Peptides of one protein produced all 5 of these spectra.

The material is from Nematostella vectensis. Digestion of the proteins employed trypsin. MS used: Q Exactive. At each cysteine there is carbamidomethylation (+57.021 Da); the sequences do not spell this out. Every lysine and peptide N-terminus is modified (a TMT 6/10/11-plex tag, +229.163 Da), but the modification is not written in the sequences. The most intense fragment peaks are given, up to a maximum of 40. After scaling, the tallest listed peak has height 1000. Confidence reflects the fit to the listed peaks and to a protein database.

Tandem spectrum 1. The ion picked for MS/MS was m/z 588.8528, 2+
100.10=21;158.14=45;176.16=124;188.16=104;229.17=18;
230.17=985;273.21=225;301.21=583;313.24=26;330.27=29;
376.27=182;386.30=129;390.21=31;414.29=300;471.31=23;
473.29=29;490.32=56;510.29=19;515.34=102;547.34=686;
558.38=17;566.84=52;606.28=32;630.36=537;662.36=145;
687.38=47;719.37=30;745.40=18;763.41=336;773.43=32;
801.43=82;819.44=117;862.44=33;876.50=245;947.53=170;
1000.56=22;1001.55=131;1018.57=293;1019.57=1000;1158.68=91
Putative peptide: AITDGNK
Probability correct: 99%
Ion assignments: 230.17 = intact tag | 273.21 = a1 | 301.21 = b1 | 376.27 = y1 | 386.30 = a2 | 414.29 = b2 | 473.29 = y2-NH3 | 490.32 = y2 | 515.34 = b3 | 547.34 = y3 | 630.36 = b4 | 662.36 = y4 | 687.38 = b5 | 745.40 = y5-H2O | 763.41 = y5 | 773.43 = a6 | 801.43 = b6 | 876.50 = y6

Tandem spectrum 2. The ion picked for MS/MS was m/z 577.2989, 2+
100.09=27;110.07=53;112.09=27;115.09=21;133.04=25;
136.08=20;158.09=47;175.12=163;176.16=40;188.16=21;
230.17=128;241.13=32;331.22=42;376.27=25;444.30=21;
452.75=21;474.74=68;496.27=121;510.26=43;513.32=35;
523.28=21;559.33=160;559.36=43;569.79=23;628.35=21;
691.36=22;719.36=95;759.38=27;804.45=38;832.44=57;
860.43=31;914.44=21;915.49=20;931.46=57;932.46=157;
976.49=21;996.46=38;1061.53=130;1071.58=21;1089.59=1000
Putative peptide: TLDCLM[Oxidation]R
Probability correct: 99%
Ion assignments: 112.09 = imm R-NH3 | 133.04 = imm C(cam) | 158.09 = y1-NH3 | 175.12 = y1 | 230.17 = intact tag | 331.22 = b1 | 444.30 = b2 | 559.33 = b3 | 691.36 = a4 | 719.36 = b4 | 759.38 = y6-CH4SO | 804.45 = a5 | 832.44 = b5

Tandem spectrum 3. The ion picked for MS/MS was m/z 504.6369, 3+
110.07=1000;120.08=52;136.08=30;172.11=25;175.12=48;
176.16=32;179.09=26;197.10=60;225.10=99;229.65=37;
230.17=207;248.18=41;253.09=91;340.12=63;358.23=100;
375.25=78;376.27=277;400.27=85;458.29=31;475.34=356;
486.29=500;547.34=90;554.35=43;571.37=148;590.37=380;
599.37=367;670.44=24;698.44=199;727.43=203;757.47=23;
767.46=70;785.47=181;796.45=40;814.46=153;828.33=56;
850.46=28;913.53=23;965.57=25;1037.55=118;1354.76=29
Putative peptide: QQIVSHDVK
Probability correct: 99%
Ion assignments: 110.07 = imm H | 197.10 = SH-CO internal | 225.10 = SH internal | 230.17 = intact tag | 253.09 = HD internal | 340.12 = SHD internal | 358.23 = b1 | 376.27 = y1 | 458.29 = a2 | 475.34 = y2 | 486.29 = b2 | 571.37 = a3 | 590.37 = y3 | 599.37 = b3 | 670.44 = a4 | 698.44 = b4 | 727.43 = y4 | 757.47 = a5 | 767.46 = b5-H2O | 785.47 = b5 | 796.45 = y5-H2O | 814.46 = y5 | 913.53 = y6 | 1037.55 = b7

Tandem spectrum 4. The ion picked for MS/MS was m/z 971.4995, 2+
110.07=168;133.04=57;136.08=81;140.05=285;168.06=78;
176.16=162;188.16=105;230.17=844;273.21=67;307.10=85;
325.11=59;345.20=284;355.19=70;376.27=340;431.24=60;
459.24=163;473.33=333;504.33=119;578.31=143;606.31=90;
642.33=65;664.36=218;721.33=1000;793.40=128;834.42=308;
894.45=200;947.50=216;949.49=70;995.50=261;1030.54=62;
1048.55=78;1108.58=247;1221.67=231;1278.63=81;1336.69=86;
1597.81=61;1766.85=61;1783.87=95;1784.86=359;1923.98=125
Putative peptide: DNFDILTTECQK
Probability correct: 99%
Ion assignments: 133.04 = imm C(cam) | 230.17 = intact tag | 345.20 = b1 | 376.27 = y1 | 431.24 = a2 | 459.24 = b2 | 504.33 = y2 | 578.31 = a3 | 606.31 = b3 | 664.36 = y3 | 721.33 = b4 | 793.40 = y4 | 834.42 = b5 | 894.45 = y5 | 947.50 = b6 | 995.50 = y6 | 1030.54 = b7-H2O | 1048.55 = b7 | 1108.58 = y7 | 1221.67 = y8 | 1278.63 = b9 | 1336.69 = y9 | 1597.81 = y11

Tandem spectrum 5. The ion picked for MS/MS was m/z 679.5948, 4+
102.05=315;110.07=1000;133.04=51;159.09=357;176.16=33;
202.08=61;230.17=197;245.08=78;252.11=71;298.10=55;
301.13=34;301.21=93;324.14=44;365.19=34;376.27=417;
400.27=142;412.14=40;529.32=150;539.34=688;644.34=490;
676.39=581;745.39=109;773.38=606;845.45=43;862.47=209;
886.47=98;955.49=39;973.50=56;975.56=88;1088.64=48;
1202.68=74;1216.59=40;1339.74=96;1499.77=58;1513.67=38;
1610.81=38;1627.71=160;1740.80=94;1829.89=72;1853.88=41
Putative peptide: AVEDEISNECHNLLWHYK
Probability correct: 99%
Ion assignments: 102.05 = imm E | 110.07 = imm H | 133.04 = imm C(cam) | 159.09 = imm W | 202.08 = SN internal | 230.17 = intact tag | 245.08 = ED internal | 252.11 = HN internal | 298.10 = CH internal | 301.13 = HY internal | 301.21 = b1 | 324.14 = WH internal | 365.19 = HNL internal | 376.27 = y1 | 400.27 = b2 | 412.14 = CHN internal | 529.32 = b3 | 539.34 = y2 | 644.34 = b4 | 676.39 = y3 | 745.39 = a5 | 773.38 = b5 | 845.45 = y4-NH3 | 862.47 = y4 | 886.47 = b6 | 955.49 = b7-H2O | 973.50 = b7 | 975.56 = y5 | 1088.64 = y6 | 1202.68 = y7 | 1216.59 = b9 | 1339.74 = y8 | 1499.77 = y9 | 1513.67 = b11 | 1610.81 = y10-H2O | 1627.71 = b12 | 1740.80 = b13 | 1829.89 = y12 | 1853.88 = b14

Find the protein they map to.
Golgi apparatus protein 1 (NEMVEDRAFT_v1g81294, A7RHA9).

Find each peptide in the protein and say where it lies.
AVEDEISNECHNLLWHYK (35-52), QQIVSHDVK (247-255), AITDGNK (300-306), TLDCLMR (354-360), DNFDILTTECQK (741-752).

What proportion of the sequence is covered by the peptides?
53 of 1065 amino acid residues (5%).